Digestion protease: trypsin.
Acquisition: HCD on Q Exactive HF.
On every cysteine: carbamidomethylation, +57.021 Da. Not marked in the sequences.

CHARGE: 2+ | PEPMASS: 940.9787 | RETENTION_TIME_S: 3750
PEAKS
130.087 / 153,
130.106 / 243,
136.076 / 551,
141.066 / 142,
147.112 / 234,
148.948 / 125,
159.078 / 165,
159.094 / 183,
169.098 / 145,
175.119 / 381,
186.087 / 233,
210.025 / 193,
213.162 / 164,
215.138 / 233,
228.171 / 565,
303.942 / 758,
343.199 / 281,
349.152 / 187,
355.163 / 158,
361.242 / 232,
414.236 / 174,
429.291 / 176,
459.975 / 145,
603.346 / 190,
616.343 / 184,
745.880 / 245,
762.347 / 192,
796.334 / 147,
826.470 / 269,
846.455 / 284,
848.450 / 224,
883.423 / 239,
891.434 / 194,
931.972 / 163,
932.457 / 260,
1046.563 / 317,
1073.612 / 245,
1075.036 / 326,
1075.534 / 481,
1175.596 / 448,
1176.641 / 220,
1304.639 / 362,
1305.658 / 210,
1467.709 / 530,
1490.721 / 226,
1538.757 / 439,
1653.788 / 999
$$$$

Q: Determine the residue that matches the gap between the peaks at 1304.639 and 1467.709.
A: The interval measures 163.070 and matches tyrosine (Y), residue mass 163.063.

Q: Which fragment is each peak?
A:
y1 147.112
y3 361.242
y7 846.455
y9 1046.563
y10 1175.596
y11 1304.639
y12 1467.709
y13 1538.757
y14 1653.788
y15^2 891.434
b2 228.171
b3 343.199
b4 414.236
y1-NH3 130.087
parent-H2O^2 931.972
parent-NH3^2 932.457
TL internal 215.138
Imm-Y 136.076

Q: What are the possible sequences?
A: VKN[+0.9840]AYEESLDQLETLK
Reliability: 99%

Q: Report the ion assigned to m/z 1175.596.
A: The signal at m/z 1175.596 corresponds to y10, namely the last 10 residues (ESLDQLETLK), charge 1+.